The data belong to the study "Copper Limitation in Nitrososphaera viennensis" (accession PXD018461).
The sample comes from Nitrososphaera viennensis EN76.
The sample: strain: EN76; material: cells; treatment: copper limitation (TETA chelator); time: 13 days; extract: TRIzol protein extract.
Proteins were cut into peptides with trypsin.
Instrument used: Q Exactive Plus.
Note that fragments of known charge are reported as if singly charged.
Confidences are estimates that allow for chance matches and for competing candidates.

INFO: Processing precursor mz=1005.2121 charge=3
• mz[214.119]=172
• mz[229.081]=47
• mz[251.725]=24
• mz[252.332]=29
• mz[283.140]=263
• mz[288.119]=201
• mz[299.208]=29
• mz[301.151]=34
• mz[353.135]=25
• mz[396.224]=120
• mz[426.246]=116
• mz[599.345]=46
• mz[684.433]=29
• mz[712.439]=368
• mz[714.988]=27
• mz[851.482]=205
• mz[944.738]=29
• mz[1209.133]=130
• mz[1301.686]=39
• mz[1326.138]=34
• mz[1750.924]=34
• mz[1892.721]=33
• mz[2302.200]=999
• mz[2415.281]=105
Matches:
#1 NVSIGKLPSAPKEYIVVHDDPTRPQPR (toss-up)
Peak identities:
mz,ion
851.482,y7
426.246,y7(2+)
2302.200,y20
2415.281,y21 +L
214.119,b2 +NV
301.151,b3 +S
599.345,b6 +IGK
712.439,b7 +L
283.140,b3-18
396.224,b4-18
299.208,int IGK